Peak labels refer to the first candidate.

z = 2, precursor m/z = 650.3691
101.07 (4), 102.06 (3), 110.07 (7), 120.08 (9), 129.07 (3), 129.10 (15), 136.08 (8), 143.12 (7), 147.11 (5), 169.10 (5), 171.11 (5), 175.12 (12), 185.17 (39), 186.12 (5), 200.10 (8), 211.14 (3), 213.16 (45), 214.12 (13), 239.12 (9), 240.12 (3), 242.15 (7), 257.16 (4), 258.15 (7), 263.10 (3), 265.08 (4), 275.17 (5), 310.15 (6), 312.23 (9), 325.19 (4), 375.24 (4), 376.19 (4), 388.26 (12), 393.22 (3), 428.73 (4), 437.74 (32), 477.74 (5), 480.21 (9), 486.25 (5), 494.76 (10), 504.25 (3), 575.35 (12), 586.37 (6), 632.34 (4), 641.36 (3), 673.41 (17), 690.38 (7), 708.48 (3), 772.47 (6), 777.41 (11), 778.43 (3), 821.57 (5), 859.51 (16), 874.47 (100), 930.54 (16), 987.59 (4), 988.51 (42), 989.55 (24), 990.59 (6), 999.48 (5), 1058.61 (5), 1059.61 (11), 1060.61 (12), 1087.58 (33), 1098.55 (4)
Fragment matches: 175.12 (y1) | 375.24 (y3) | 575.35 (y5) | 690.38 (y6) | 777.41 (y7) | 874.47 (y8) | 437.74 (y8 2+) | 988.51 (y9) | 494.76 (y9 2+) | 1087.58 (y10) | 213.16 (b2) | 312.23 (b3) | 428.73 (y8-H2O 2+) | 486.25 (y9-NH3 2+) | 185.17 (a2) | 641.36 (parent-H2O 2+) | 186.12 (int VN-CO) | 214.12 (int VN)
Hits:
#1 LVVNPSDTVSLR, confident
Calculated mass: 1298.7194 Da; Explained intensity: 55%; Bond coverage: 8 of 11; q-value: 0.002; Protein match: ATP-dependent DNA helicase (SAMN02745219_02421, A0A1M6IUB1); Observed mass: 1298.724 Da; Order not shown by the fragments: L1-V2, T8-V9, S10-L11
Another precursor seems to contribute: GLAQASVSGIVAAR, 2+, precursor 650.38. Ions: 171.11 (b2) | 242.15 (b3) | 586.37 (y6) | 673.41 (y7) | 772.47 (y8) | 859.51 (y9) | 930.54 (y10) | 1058.61 (y11)

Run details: Derived from Desulfofundulus sp. TPOSR. Sample details: strain: TPOSR (DSM 110707); genome: GCF_011393055.1; material: cells; treatment: lactate (20 mM) as electron donor; time: mid-exponential phase. Digestion enzyme: trypsin. Recorded with HCD fragmentation (instrument: Orbitrap Exploris 480).